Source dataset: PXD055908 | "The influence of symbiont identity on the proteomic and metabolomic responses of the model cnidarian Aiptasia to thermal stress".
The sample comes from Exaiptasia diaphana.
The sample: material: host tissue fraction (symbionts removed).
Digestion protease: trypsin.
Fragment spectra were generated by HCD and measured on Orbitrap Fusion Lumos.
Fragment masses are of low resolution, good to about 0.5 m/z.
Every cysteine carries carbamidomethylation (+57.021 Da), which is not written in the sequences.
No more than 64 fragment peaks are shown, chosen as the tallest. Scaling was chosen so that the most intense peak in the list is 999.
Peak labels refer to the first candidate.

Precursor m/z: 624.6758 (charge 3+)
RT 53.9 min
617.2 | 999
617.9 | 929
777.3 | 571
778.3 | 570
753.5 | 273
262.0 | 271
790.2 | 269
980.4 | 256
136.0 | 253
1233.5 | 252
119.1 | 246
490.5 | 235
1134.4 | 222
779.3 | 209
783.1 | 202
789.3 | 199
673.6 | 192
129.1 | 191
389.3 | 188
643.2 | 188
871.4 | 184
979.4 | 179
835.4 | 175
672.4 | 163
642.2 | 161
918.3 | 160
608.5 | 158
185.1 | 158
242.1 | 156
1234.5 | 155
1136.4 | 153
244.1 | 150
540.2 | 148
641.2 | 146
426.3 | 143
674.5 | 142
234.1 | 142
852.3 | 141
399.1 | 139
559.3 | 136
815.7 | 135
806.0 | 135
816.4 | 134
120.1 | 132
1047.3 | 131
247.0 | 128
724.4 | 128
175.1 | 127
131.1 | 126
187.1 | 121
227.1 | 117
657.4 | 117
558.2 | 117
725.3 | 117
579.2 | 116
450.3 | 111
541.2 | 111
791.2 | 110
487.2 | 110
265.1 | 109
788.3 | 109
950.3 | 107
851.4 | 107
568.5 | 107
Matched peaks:
y1-H2O 129.1
y2-NH3 227.1
b2 242.1
y2 244.1
y4 487.2
y11++ 579.2
b16-H2O++ 806.0
y16++ 816.4
y8 871.4
Top hit: LQTGQSTADVSALLDKPK (prob. 0.90)
Chemical formula: C80H138N22O29; Calculated mass: 1871.0000 Da; Error: +3.0 ppm; Matched intensity: 10%; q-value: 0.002; Observed mass: 1871.006 Da